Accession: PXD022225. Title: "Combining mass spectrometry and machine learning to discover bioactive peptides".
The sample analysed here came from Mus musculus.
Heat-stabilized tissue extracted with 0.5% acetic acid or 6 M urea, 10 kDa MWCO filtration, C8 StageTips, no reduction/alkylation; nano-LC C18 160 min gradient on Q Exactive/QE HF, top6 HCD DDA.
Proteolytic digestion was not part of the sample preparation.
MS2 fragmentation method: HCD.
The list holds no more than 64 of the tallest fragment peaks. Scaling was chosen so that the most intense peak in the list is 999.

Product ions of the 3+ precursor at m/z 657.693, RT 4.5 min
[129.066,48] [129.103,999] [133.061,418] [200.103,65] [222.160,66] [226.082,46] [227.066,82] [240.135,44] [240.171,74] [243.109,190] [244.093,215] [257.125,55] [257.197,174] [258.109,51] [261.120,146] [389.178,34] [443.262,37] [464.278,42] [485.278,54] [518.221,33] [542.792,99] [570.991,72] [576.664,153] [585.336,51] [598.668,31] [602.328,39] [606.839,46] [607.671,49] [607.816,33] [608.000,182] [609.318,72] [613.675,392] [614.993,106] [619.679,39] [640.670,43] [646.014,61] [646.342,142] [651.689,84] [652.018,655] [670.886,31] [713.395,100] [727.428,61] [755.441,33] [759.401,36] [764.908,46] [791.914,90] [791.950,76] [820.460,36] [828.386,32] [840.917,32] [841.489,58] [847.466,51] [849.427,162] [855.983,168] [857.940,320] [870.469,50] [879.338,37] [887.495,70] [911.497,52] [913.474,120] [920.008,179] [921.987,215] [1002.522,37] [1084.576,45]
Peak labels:
y1: 133.061
y2: 261.120
y4: 389.178
y5: 518.221
y7: 759.401
y8: 887.495
y9: 1002.522
y14(2+): 764.908
y16(2+): 857.940
y17(2+): 921.987
y17(3+): 614.993
b2: 257.197
b2(2+): 129.103
b4: 443.262
b6: 585.336
b7: 713.395
b8: 841.489
b9(2+): 485.278
b10: 1084.576
b10(2+): 542.792
b11(2+): 606.839
b12(2+): 670.886
b13(2+): 727.428
b14(2+): 791.950
b15(2+): 820.460
b16(2+): 855.983
b17(2+): 920.008
y2-H2O: 243.109
y2-NH3: 244.093
y8-NH3: 870.469
y16-NH3(2+): 849.427
y17-NH3(2+): 913.474
b2-NH3: 240.171
b16-NH3(2+): 847.466
b17-NH3(2+): 911.497
p-H2O(3+): 651.689
p-NH3(3+): 652.018
GA internal: 129.066
AQ internal: 200.103
GAQ internal: 257.125
GEA internal: 258.109
Peptide call: KKGEAAQKQDKKIEGAQN
Assignment confidence: 99%
Alternatives: none close
Modified residues: none; Chemical formula: C82H143N27O29; Calculated monoisotopic mass: 1970.0545 Da; Organism: Mus musculus; Neutral mass: 1970.057 Da